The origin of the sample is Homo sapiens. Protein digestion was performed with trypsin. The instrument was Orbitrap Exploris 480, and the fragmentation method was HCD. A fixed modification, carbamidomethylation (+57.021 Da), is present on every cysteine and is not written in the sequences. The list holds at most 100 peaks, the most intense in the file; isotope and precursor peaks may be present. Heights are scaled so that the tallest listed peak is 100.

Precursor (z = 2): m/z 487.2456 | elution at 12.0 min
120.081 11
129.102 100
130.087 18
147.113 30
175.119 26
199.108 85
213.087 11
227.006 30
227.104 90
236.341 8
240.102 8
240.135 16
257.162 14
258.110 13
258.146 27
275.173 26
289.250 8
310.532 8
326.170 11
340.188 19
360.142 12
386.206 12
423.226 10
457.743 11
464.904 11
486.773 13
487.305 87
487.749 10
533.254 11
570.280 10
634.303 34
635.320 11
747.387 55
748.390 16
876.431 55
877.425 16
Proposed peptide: PELTEEQK
Assignment confidence: 99%
Chemical formula: C41H68N10O17 | Monoisotopic mass: 972.4764 Da | Error: +0.3 ppm | Intensity explained: 68% | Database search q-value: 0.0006 | Neutral mass: 972.477 Da
Annotated peaks: 129.102 is y1-H2O; 227.104 is b2; 199.108 is a2; 876.431 is y7; 747.387 is y6; 634.303 is y5; 147.113 is y1; 258.146 is y2-NH3; 275.173 is y2; 340.188 is b3; 130.087 is y1-NH3; 748.390 is y6 iso1; 257.162 is y2-H2O; 258.110 is int(EQ); 360.142 is int(TEE); 386.206 is y3-H2O; 533.254 is y4; 423.226 is b4-H2O; 570.280 is b5